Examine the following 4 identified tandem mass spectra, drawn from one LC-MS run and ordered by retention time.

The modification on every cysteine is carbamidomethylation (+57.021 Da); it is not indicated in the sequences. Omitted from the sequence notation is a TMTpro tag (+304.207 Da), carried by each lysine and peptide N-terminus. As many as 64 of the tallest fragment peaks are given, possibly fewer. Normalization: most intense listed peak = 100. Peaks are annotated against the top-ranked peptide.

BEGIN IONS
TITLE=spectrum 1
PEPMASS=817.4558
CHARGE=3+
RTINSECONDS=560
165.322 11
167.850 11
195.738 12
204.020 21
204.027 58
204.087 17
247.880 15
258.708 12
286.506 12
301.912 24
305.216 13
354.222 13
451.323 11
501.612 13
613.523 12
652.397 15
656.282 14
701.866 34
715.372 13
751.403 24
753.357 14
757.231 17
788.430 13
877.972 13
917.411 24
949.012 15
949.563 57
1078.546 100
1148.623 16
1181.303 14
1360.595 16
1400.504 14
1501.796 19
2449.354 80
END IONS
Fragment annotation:
451.323 → y1
652.397 → y3
949.563 → y6
1078.546 → b8
701.866 → b11^2+
1501.796 → b12
751.403 → b12^2+
305.216 → cleaved tag
Match: GASGTREDPNLVPSISNK
How sure: 0.90
Chemical formula: C92[13C]14H178N26[15N]4O35
Measured neutral mass: 2449.346 Da

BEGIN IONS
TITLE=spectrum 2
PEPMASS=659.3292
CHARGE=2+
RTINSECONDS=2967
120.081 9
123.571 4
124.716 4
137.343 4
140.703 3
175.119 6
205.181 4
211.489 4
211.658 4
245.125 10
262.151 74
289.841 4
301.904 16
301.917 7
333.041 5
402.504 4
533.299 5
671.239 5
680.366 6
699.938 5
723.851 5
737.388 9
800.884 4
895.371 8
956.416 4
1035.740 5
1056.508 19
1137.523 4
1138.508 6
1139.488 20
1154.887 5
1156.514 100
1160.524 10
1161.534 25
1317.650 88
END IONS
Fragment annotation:
175.119 → y1
262.151 → y2
956.416 → y9
533.299 → b3
680.366 → b4
737.388 → b5
1056.508 → b8
245.125 → y2-NH3
1317.650 → parent
120.081 → imm F
Match: GGNFGFGDSR
How sure: 0.90
Chemical formula: C51[13C]7H85N15[15N]2O18
Measured neutral mass: 1316.644 Da

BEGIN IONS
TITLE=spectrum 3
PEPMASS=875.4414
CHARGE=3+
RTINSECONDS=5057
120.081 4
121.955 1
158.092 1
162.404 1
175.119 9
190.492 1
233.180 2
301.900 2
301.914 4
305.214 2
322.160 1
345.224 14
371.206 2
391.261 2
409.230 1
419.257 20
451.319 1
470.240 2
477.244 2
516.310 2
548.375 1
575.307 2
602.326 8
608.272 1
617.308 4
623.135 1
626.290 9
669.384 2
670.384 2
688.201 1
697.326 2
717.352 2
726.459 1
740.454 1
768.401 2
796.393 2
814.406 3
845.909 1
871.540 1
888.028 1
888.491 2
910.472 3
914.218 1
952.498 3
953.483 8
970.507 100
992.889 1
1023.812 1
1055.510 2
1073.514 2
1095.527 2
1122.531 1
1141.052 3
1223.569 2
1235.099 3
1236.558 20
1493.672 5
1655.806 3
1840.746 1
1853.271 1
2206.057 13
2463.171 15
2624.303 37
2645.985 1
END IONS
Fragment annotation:
175.119 → y1
345.224 → y3
602.326 → y6
717.352 → y7
970.507 → y9
2206.057 → y20
419.257 → b1
516.310 → b2
670.384 → b4
888.491 → b6
158.092 → y1-NH3
952.498 → y9-H2O
953.483 → y9-NH3
477.244 → y9-NH3^2+
391.261 → a1
2624.303 → parent
470.240 → internal-PPGFA
617.308 → internal-PPGFAF
626.290 → internal-PRDAAD
120.081 → imm F
305.214 → cleaved tag
Match: NPPGFAFVEFEDPRDAADAVR
How sure: 0.90
Chemical formula: C112[13C]7H175N29[15N]2O36
Measured neutral mass: 2623.302 Da

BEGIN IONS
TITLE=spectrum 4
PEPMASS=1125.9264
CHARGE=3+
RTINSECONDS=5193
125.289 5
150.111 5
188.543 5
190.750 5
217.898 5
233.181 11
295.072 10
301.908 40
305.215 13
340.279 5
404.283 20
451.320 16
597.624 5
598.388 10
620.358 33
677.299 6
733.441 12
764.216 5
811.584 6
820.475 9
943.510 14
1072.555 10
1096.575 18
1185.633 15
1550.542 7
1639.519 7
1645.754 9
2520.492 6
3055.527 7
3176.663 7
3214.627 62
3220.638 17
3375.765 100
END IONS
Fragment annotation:
451.320 → y1
598.388 → y2
943.510 → y5
1072.555 → y6
1185.633 → y7
404.283 → b1
620.358 → b3
733.441 → b4
820.475 → b5
1645.754 → b13
3375.765 → parent
305.215 → cleaved tag
Match: VTDISGGCGAMYEIKIESEEFK
How sure: 0.90
Chemical formula: C130[13C]21H242N28[15N]6O47S2
Measured neutral mass: 3374.757 Da

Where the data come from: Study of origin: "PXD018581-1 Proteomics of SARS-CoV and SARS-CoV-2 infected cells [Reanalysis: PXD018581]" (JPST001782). Samples were multiplexed with TMT labelling, so each run holds several conditions. Sample details: organism: Homo sapiens; strain: H1299; material: cells. The protease here was trypsin. Data acquired on Q Exactive HF-X.